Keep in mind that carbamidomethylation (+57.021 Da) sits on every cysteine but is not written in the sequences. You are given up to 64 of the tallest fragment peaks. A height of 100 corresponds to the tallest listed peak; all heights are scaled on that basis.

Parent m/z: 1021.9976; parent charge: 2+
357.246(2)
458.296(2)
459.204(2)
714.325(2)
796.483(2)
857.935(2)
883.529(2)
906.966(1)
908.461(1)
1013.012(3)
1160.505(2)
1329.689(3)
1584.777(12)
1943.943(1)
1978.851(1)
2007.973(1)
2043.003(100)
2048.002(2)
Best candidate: TEVEPSASTEESPQITPLK - probable
Modified residues: none | Molecular formula: C87H143N21O35 | Calculated monoisotopic mass: 2042.0055 Da | Precursor mass error: -12.2 ppm | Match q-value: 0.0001 | Protein: Uncharacterized protein (PDIGIT_LOCUS3667, A0A9W4U7U5) | Residues: 168-186 | Species: Periconia digitata | Precursor neutral mass: 2041.981 Da | Order not shown by the fragments: T1-E2, V3-E4, P5-A7, S8-E11, P13-I15, P17-K19
Fragment ions: 357.25 (y3), 458.30 (y4), 459.20 (b4), 714.33 (b7), 796.48 (y7), 883.53 (y8), 906.97 (y17²⁺), 1013.01 (precursor-H2O²⁺), 1160.51 (b11), 1329.69 (y12), 2043.00 (precursor)

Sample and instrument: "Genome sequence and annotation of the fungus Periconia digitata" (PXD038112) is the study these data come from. Organism: Periconia digitata. Recorded for this sample: strain: Y3 (CNCM I-4278); material: mycelium. Proteins were cut into peptides with trypsin. Mass spectrometer: timsTOF Pro.